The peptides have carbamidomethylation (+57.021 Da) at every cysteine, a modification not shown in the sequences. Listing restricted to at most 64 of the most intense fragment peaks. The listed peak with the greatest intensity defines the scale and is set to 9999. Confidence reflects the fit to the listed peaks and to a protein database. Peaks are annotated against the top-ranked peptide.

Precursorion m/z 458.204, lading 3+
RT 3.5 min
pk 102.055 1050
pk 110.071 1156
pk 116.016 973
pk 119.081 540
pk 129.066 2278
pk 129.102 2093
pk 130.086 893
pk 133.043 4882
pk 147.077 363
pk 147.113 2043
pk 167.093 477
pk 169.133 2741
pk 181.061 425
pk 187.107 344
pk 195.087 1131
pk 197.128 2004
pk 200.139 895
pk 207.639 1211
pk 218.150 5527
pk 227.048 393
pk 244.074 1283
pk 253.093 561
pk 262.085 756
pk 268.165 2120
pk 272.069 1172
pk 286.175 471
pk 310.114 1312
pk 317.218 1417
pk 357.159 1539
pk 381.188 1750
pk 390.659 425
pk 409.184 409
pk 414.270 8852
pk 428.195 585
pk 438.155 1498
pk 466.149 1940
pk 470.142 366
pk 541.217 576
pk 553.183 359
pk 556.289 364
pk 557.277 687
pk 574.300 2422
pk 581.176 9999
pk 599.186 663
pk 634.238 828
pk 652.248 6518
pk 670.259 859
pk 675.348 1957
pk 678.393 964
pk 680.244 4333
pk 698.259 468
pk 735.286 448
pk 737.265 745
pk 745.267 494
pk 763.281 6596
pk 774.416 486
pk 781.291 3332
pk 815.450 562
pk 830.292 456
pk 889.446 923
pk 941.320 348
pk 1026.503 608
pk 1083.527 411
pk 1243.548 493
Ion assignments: y1 147.113; y2 218.150; y3 317.218; y4 414.270; y4++ 207.639; y5 574.300; y6 675.348; y7 774.416; y8 889.446; y9 1026.503; y10 1083.527; y11 1243.548; b5 599.186; b6 698.259; y1-H2O 129.102; y1-NH3 130.086; y2-H2O 200.139; y5-NH3 557.277; b2-H2O 272.069; b4-H2O 466.149; b5-H2O 581.176; b6-H2O 680.244; b7-H2O 781.291; b8-H2O 941.320; a1 102.055; a2 262.085; a6 670.259; GH-CO internal 167.093; PV-CO internal 169.133; GH internal 195.087; PV internal 197.128; HD internal 253.093; PVA internal 268.165; GHD internal 310.114; CPV internal 357.159; GHDV internal 409.184; CPVA internal 428.195; CGHD internal 470.142; imm. H 110.071; imm. C(cam) 133.043
Match: ECGHDVTCPVAK
Posterior probability: 99%
Formula: C55H89N17O20S2
Theoretical neutral mass: 1371.5911 Da
Bond coverage: 11 of 11
Precursor neutral mass: 1371.590 Da
Residues the ladder does not order: none

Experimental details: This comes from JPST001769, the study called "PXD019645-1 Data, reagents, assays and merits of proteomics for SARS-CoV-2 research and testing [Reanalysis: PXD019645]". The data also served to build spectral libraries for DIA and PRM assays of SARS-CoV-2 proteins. Protein digestion was performed with trypsin. Source instrument: Orbitrap Fusion Lumos.